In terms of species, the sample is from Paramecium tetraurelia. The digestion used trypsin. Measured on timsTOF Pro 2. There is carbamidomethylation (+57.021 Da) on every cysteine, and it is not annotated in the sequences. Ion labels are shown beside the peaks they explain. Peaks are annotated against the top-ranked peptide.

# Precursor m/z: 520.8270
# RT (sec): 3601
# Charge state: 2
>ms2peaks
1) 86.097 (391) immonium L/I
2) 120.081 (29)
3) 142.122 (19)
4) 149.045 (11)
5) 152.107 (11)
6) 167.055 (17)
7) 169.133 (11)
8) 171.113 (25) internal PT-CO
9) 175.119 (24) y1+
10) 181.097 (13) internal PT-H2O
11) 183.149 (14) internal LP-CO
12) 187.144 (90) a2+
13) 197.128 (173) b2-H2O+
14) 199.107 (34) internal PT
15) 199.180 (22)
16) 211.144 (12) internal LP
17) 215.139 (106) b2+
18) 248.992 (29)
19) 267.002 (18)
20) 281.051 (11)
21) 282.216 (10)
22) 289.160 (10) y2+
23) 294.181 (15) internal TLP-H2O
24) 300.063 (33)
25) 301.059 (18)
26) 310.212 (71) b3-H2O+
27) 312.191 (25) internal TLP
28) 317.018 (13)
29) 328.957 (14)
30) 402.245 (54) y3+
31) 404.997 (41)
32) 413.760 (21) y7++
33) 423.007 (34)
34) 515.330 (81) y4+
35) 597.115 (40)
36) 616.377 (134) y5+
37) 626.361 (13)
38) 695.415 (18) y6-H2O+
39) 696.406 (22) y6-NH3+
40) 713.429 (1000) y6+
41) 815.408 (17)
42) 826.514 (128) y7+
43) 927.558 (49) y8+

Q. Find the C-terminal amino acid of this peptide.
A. That is arginine (R).

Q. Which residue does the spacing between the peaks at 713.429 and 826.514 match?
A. gap=113.085; residue=leucine or isoleucine (L/I); residue mass=113.084

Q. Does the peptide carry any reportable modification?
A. No, none.

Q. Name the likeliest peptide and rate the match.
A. LTLPTIINR (0.99)